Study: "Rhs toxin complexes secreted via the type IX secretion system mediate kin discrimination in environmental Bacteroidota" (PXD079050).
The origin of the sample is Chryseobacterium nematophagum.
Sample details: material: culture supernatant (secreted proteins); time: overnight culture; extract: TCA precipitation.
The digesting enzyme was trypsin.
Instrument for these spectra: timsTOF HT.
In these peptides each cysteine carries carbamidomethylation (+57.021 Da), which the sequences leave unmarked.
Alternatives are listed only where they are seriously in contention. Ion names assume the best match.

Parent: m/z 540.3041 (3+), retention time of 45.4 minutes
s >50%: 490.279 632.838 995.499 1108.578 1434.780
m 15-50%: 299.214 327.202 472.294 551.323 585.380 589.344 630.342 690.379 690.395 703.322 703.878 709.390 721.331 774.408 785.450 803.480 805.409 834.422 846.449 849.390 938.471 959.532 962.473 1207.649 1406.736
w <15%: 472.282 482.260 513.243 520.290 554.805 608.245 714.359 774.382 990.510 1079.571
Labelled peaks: 995.499: y8, 1108.578: y9, 632.838: y11^2, 1434.780: y13, 1207.649: y10, 327.202: int GLGV, 551.323: y4, 709.390: y13-NH3^2, 938.471: y7
Call: ALGLGVLGYHSYLQK (0.99)
Modifications: none; Elemental formula: C76H119N19O20; Mass error: +1.6 ppm; Precursor neutral mass: 1617.890 Da